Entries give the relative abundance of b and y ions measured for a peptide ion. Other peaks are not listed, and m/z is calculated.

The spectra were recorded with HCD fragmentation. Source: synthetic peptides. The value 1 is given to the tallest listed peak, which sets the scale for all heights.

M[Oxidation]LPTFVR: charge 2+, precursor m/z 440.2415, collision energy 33
m/z 175.12 (0.243) = y1
m/z 261.13 (0.034) = b2
m/z 274.19 (0.026) = y2
m/z 310.18 (0.072) = y5^2+
m/z 421.26 (0.070) = y3
m/z 522.30 (0.162) = y4
m/z 619.36 (1.000) = y5
m/z 732.44 (0.035) = y6

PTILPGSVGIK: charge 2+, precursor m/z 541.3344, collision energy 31
m/z 147.11 (0.082) = y1
m/z 199.11 (0.438) = b2
m/z 252.16 (0.001) = y5^2+
m/z 260.20 (0.016) = y2
m/z 312.19 (0.373) = b3
m/z 317.22 (0.080) = y3
m/z 329.20 (0.113) = y7^2+
m/z 385.74 (0.017) = y8^2+
m/z 416.29 (0.032) = y4
m/z 425.28 (0.081) = b4
m/z 503.32 (0.027) = y5
m/z 522.33 (0.008) = b5
m/z 560.34 (0.042) = y6
m/z 579.35 (0.004) = b6
m/z 657.39 (1.000) = y7
m/z 666.38 (0.006) = b7
m/z 770.48 (0.334) = y8
m/z 822.47 (0.011) = b9
m/z 883.56 (0.205) = y9
m/z 935.56 (0.003) = b10
m/z 984.61 (0.195) = y10

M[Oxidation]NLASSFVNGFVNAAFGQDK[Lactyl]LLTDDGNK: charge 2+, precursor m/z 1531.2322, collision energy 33
m/z 261.16 (0.098) = y2
m/z 262.09 (0.853) = b2
m/z 318.18 (0.428) = y3
m/z 375.17 (1.000) = b3
m/z 433.20 (0.384) = y4
m/z 446.21 (0.304) = b4
m/z 533.24 (0.126) = b5
m/z 548.23 (0.368) = y5
m/z 649.28 (0.893) = y6
m/z 762.36 (0.893) = y7
m/z 875.45 (0.338) = y8
m/z 1075.56 (0.339) = y9
m/z 1190.59 (0.235) = y10
m/z 1375.67 (0.541) = y12
m/z 1522.74 (0.285) = y13
m/z 1593.78 (0.174) = y14
m/z 1664.81 (0.251) = y15
m/z 1778.86 (0.183) = y16

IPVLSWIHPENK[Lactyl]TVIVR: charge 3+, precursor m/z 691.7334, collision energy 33
m/z 175.12 (0.178) = y1
m/z 211.14 (0.187) = b2
m/z 310.21 (0.129) = b3
m/z 564.32 (0.208) = y9^2+
m/z 587.39 (0.040) = y5
m/z 632.85 (0.204) = y10^2+
m/z 689.40 (0.040) = y11^2+
m/z 696.41 (0.043) = b6
m/z 782.44 (0.045) = y12^2+
m/z 825.95 (0.264) = y13^2+
m/z 882.49 (0.425) = y14^2+
m/z 901.55 (0.105) = y7
m/z 932.03 (0.242) = y15^2+
m/z 980.55 (0.093) = y16^2+
m/z 1030.59 (0.041) = y8
m/z 1127.64 (1.000) = y9
m/z 1172.65 (0.070) = b10
m/z 1264.70 (0.279) = y10
m/z 1377.78 (0.074) = y11

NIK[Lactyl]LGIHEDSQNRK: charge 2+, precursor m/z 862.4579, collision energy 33
m/z 228.13 (0.104) = b2
m/z 428.25 (0.709) = b3
m/z 507.24 (0.150) = y8^2+
m/z 592.29 (0.204) = y10^2+
m/z 598.36 (0.211) = b5
m/z 632.35 (0.428) = y5
m/z 648.84 (0.278) = y11^2+
m/z 748.89 (0.391) = y12^2+
m/z 876.42 (0.186) = y7
m/z 1013.48 (1.000) = y8
m/z 1126.56 (0.182) = y9
m/z 1183.58 (0.919) = y10
m/z 1296.67 (0.675) = y11
m/z 1496.78 (0.180) = y12

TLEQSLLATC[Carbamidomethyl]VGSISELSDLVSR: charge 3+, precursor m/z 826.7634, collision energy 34
m/z 175.12 (0.650) = y1
m/z 215.14 (0.357) = b2
m/z 262.15 (0.284) = y2
m/z 474.30 (0.453) = y4
m/z 676.36 (0.385) = y6
m/z 789.45 (0.509) = y7
m/z 1005.52 (1.000) = y9
m/z 1262.66 (0.392) = y12
m/z 1361.73 (0.172) = y13